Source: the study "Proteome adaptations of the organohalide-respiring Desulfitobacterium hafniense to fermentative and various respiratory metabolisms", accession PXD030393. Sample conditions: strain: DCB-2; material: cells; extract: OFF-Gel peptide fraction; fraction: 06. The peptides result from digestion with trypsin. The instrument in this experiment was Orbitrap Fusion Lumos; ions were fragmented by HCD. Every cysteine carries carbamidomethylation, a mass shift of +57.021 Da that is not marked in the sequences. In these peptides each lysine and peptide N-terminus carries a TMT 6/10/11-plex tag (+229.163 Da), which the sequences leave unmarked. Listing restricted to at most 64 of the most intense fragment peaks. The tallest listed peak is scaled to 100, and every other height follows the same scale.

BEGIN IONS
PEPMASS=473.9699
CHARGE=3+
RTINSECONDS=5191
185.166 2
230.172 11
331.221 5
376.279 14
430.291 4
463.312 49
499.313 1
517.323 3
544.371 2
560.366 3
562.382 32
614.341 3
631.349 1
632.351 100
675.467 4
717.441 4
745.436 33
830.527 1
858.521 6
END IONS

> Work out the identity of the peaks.
376.28 (y1+), 463.31 (y2+), 562.38 (y3+), 675.47 (y4+), 331.22 (b1+), 430.29 (b2+), 517.32 (b3+), 632.35 (b4+), 745.44 (b5+), 858.52 (b6+), 544.37 (y3-H2O+), 499.31 (b3-H2O+), 614.34 (b4-H2O+), 717.44 (a5+), 830.53 (a6+), 230.17 (cleaved tag)

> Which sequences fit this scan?
#1 TVSDIIVSK - 0.99

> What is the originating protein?
Binding-protein-dependent transport systems inner membrane component (Dhaf_3020, B8FZY2), residues 85 to 93.

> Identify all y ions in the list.
y1, y2, y3 and y4.

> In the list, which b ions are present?
b1, b2, b3, b4, b5 and b6.

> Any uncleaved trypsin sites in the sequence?
None were missed.